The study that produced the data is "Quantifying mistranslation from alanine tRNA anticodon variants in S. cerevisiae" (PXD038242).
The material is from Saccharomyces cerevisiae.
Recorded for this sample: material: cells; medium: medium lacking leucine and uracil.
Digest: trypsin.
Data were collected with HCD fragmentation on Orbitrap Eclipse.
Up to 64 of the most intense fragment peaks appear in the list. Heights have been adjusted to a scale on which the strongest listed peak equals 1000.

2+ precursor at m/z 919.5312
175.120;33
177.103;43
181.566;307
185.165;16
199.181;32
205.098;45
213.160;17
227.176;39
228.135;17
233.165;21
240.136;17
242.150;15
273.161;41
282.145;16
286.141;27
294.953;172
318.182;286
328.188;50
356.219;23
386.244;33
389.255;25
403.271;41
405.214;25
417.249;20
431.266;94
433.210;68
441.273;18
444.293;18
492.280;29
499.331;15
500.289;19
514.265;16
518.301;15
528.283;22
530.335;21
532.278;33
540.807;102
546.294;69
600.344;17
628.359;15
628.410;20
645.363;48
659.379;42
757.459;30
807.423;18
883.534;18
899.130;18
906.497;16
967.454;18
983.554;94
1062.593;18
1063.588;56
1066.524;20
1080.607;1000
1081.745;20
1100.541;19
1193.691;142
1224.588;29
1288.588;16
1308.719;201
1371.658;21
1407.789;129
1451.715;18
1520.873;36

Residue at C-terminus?
R = arginine.

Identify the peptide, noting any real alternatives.
GFIIVDLPPEEALK[+42.0106]VR
Match confidence: 99%
Other possibilities: none in contention

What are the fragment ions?
y9 1080.607, b3 318.182, y11 1308.719, y10 1193.691, y12 1407.789, y9++ 540.807, b4 431.266, y8 983.554, b10-H2O 1063.588, internal IVD 328.188, b6 645.363, b2 205.098, a2 177.103, a4 403.271, internal II 227.176, y13 1520.873, y1 175.120, internal II-CO 199.181, y6 757.459, y8++ 492.280, b5 530.335, y5 628.410, internal IIVD 441.273, y9-H2O 1062.593, y3 444.293, internal IV 213.160, internal IV-CO 185.165

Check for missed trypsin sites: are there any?
No.

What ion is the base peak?
m/z 1080.607: y9, the last 9 residues (PPEEALKVR), charge 1+.

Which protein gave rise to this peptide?
Tryptophan synthase (TRP5, P00931), residues 126 to 141.